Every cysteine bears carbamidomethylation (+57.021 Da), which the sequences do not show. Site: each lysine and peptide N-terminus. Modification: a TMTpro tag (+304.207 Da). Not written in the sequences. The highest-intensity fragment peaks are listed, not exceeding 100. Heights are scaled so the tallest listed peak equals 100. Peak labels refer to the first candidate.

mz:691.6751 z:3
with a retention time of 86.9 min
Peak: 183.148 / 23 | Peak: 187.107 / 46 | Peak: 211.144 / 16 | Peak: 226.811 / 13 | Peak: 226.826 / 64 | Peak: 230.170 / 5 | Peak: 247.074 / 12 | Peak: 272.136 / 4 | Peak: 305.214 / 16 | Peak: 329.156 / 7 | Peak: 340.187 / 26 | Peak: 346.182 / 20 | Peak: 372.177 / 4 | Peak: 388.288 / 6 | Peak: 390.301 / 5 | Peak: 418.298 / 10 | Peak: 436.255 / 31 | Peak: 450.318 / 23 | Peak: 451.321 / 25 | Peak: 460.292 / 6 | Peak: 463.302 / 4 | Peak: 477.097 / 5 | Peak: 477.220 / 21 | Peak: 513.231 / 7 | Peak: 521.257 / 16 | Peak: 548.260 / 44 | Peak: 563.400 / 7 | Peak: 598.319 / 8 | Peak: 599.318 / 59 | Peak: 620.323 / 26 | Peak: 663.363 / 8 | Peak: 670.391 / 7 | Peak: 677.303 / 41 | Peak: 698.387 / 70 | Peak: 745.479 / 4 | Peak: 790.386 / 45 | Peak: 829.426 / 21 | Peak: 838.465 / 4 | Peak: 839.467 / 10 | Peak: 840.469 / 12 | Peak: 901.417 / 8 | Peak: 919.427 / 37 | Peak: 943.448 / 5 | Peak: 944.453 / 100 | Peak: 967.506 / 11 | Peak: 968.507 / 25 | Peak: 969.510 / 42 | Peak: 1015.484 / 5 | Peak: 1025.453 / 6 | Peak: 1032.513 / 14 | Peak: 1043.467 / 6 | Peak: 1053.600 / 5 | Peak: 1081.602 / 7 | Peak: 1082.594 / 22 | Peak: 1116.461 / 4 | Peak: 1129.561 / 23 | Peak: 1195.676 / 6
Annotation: y3 +GNR = 346.18, y4 +M = 477.22, y5 +A = 548.26, y6 +E = 677.30, y7 +L = 790.39, y8 +E = 919.43, y9 +L = 1032.51, y10 +P = 1129.56, b1 +M = 436.26, b2 +Y = 599.32, b3 +V = 698.39, b4 +M = 829.43, b5 +D = 944.45, y2-NH3 = 272.14, y3-NH3 = 329.16, y8-H2O = 901.42, y9-NH3 = 1015.48, a3 = 670.39, internal-PL-CO = 183.15, internal-PL = 211.14, internal-MD = 247.07, internal-PLE = 340.19, internal-ELE = 372.18, tag ion = 305.21
Putative peptide: MYVMDPLELEAMGNR [0.99]
Formula: C83[13C]7H146N20[15N]2O27S3; Theoretical neutral mass: 2072.0065 Da; Error: -1.5 ppm; Explained intensity: 59%; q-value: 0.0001; Taxon: Bdellovibrio bacteriovorus; Precursor neutral mass: 2072.003 Da; Residues whose order the peaks leave open: G13-R15

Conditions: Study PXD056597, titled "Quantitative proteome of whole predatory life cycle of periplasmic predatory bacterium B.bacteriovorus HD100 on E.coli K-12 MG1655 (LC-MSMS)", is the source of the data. Species of origin: Bdellovibrio bacteriovorus HD100. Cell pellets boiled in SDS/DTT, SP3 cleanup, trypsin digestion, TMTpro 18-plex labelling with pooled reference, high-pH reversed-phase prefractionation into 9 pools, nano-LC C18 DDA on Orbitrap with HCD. Experimental condition: strain: HD100 and K-12 MG1655; material: cell pellet; genotype: wild type; medium: Ca/HEPES buffer. The digestion used trypsin. The peptides were measured on Orbitrap Fusion Lumos.